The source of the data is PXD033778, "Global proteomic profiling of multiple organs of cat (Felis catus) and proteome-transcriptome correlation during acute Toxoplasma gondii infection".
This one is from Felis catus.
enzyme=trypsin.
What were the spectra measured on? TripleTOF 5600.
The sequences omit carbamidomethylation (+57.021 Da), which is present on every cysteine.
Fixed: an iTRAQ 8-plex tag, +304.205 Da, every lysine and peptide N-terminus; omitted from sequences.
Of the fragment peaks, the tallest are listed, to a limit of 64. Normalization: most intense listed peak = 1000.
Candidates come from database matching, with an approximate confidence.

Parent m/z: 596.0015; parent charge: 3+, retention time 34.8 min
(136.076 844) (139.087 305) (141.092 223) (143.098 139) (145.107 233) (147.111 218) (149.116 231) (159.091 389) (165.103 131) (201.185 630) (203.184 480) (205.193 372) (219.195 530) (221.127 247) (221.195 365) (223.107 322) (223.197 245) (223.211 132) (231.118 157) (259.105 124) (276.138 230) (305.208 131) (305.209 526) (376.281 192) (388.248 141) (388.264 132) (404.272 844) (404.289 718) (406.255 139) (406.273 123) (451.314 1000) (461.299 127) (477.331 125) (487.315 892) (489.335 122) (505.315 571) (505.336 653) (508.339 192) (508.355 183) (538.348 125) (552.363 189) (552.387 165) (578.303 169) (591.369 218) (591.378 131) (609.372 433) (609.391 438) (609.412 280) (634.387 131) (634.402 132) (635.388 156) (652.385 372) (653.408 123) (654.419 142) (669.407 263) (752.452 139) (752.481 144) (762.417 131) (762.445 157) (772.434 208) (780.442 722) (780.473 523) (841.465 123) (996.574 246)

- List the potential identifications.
  VTFQFSYGTK
Certainty: 99%

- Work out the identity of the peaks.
  136.08 immonium Y
305.21 whole tag
376.28 a1
404.27 b1
451.31 y1
477.33 a2
487.32 b2-H2O
505.34 b2
552.36 y2
591.38 y3-H2O
609.39 y3
634.39 b3-H2O
652.39 b3
752.45 a4
762.45 b4-H2O
772.43 y4
780.44 b4
841.47 y5-H2O

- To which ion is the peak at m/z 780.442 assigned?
  The annotation at m/z 780.442 is b4, which stands for the first 4 residues (VTFQ), charge 1+.

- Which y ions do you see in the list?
  y1, y2, y3 and y4.

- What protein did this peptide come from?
  POTRA domain-containing protein (SAMM50, A0ABI7YEQ9), residues 159 to 168.